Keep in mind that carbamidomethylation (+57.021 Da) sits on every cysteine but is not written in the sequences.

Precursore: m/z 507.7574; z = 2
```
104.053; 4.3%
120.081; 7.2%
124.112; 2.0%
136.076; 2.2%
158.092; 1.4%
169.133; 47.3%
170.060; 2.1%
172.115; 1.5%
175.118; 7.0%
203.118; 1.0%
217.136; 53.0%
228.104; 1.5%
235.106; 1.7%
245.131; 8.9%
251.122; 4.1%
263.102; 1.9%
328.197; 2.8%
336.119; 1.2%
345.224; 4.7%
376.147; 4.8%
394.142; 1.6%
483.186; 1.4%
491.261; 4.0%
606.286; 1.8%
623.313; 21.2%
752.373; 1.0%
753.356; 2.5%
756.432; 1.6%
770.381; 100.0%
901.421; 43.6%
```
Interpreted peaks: 104.053 -> imm. M; 120.081 -> imm. F; 136.076 -> imm. Y; 158.092 -> y1-NH3; 175.118 -> y1; 217.136 -> a2; 235.106 -> FD-CO internal; 245.131 -> b2; 263.102 -> FD internal; 328.197 -> y3-NH3; 336.119 -> DYG internal; 345.224 -> y3; 394.142 -> MFD internal; 483.186 -> FDYG internal; 491.261 -> y4-NH3; 606.286 -> y5-NH3; 623.313 -> y5; 752.373 -> y6-H2O; 753.356 -> y6-NH3; 770.381 -> y6; 901.421 -> y7
Best hit: IMFDYGLR, probability 99%
Theoretical neutral mass: 1013.5004 Da
Error: -0.2 ppm
Explained intensity: 81%
Bonds covered: 5 of 7
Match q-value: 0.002
Precursor neutral mass: 1013.500 Da
Stretches of unproven order: D4-Y5, G6-L7

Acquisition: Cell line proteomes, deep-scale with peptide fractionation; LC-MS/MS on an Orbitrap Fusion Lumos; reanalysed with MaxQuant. The peptides result from digestion with trypsin. MS/MS acquired on Orbitrap Fusion Lumos.